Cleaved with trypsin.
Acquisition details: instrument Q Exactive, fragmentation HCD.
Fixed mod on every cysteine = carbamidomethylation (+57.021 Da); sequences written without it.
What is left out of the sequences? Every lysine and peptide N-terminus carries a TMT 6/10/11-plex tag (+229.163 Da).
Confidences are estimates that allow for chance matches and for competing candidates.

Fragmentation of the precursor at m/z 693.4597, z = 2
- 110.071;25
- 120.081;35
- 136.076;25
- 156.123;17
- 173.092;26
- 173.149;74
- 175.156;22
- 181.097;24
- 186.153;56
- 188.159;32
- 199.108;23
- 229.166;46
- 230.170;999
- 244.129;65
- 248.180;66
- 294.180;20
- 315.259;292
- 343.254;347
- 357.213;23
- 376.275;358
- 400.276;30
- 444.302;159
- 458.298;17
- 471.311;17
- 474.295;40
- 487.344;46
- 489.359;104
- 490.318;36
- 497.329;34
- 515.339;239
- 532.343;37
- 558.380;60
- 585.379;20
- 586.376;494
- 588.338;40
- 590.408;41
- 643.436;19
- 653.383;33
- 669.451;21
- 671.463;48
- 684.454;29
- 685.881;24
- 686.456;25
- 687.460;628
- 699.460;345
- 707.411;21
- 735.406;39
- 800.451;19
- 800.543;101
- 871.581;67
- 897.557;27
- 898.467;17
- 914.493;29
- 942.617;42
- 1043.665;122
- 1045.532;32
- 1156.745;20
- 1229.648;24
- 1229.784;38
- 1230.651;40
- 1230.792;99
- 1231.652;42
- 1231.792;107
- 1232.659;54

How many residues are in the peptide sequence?
It contains 9 residues.

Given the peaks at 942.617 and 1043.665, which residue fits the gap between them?
Measured gap 101.048 versus residue mass 101.048: a match to threonine (T).

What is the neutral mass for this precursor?
Result 1384.905 Da; calc: (m/z − 1.00728) × 2.

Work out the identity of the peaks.
| m/z | ion |
|---|---|
| 376.275 | y1 |
| 489.359 | y2 |
| 590.408 | y3 |
| 687.460 | y4 |
| 800.543 | y5 |
| 871.581 | y6 |
| 942.617 | y7 |
| 1043.665 | y8 |
| 343.254 | b1 |
| 444.302 | b2 |
| 515.339 | b3 |
| 586.376 | b4 |
| 699.460 | b5 |
| 897.557 | b7 |
| 669.451 | y4-H2O |
| 497.329 | b3-H2O |
| 315.259 | a1 |
| 487.344 | a3 |
| 558.380 | a4 |
| 671.463 | a5 |
| 684.454 | prec-H2O++ |
| 173.092 | internal TA |
| 181.097 | internal PT-H2O |
| 199.108 | internal PT |
| 244.129 | internal TAA |
| 357.213 | internal TAAL |
| 230.170 | cleaved tag |

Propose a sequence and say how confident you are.
ITAALPTIK
Match confidence: 99%
Apparently also in the isolation window: LMNFYNK (2+), giving b2 474.295, y2 490.318, b3 588.338, y3 653.383, b4 735.406, y4 800.451, b5 898.467, y5 914.493, y6 1045.532